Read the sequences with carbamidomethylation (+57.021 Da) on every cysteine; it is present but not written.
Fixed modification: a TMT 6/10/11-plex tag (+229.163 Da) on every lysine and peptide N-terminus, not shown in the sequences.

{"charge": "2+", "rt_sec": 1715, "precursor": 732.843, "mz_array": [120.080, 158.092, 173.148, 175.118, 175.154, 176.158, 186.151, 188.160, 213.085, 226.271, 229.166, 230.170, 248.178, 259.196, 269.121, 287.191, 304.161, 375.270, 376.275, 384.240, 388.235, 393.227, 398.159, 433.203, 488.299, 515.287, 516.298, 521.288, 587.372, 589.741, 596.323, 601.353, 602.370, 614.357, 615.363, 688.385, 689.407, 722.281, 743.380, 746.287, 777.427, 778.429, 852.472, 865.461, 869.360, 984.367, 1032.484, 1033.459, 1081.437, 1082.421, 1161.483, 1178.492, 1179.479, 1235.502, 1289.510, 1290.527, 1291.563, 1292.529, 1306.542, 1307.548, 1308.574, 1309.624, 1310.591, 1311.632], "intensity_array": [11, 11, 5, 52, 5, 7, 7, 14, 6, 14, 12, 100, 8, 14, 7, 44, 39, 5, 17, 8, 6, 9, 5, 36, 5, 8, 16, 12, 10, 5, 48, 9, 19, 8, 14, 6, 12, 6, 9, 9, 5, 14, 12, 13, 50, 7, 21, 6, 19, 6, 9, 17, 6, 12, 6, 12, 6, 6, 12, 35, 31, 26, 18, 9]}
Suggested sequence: GPPDFSSDEER [99%]
PTMs: only the fixed ones | Formula: C59[13C]4H94N15[15N]O24 | Calculated monoisotopic mass: 1463.6731 Da | Explained intensity: 49% | Bonds covered: 7 of 10 | Source protein: Lamina-associated polypeptide 2, isoform alpha (TMPO, P42166) | Protein positions: 61-71 | Protein's organism: Homo sapiens
Assigned peaks: 230.170 is tag ion | 175.118 is y_1 | 869.360 is y_7 | 596.323 is b_4 | 287.191 is b_1 | 304.161 is y_2 | 433.203 is y_3 | 1032.484 is b_8 | 1081.437 is y_9 | 1178.492 is y_10 | 259.196 is a_1 | 120.080 is imm F | 158.092 is y_1-NH3 | 743.380 is b_5 | 384.240 is b_2 | 213.085 is int PD

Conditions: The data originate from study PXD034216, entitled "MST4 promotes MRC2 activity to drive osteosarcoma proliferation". The origin of the sample is Homo sapiens. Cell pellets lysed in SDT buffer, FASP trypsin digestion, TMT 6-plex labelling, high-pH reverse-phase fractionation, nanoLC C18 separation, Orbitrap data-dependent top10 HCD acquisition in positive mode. Sample details: strain: SaOS-2; material: osteosarcoma cells; tmt mix: MST4 overexpression and empty vector control, three replicates each. Proteins were digested with trypsin. Instrument and fragmentation method: Orbitrap Fusion, HCD.